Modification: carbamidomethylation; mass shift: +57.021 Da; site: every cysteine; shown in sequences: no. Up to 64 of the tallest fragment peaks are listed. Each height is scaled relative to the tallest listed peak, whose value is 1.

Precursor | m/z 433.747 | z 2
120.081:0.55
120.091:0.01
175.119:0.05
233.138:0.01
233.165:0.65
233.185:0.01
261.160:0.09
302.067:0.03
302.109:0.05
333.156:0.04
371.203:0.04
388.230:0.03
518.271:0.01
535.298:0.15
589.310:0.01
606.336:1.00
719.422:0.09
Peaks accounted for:
- F immonium, 120.081
- y1, 175.119
- a2, 233.165
- b2, 261.160
- int. AFN, 333.156
- y3-NH3, 371.203
- y3, 388.230
- y4-NH3, 518.271
- y4, 535.298
- y5-NH3, 589.310
- y5, 606.336
- y6, 719.422
Suggested sequence: FIAFNVR, probability 0.99
Formula: C42H63N11O9
Monoisotopic mass: 865.4810 Da
Explained intensity: 96%
Order not shown by the fragments: N5-V6

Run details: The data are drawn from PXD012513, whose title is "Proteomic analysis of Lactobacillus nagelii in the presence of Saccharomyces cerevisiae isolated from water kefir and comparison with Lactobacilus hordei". Experimental condition: organism: Liquorilactobacillus hordei; strain: TMW 1.1822; material: whole culture cells; treatment: none (single culture); time: 10 hour; medium: water kefir medium. Digestion protease: trypsin. Fragmentation was carried out by HCD, with Q Exactive HF as the instrument.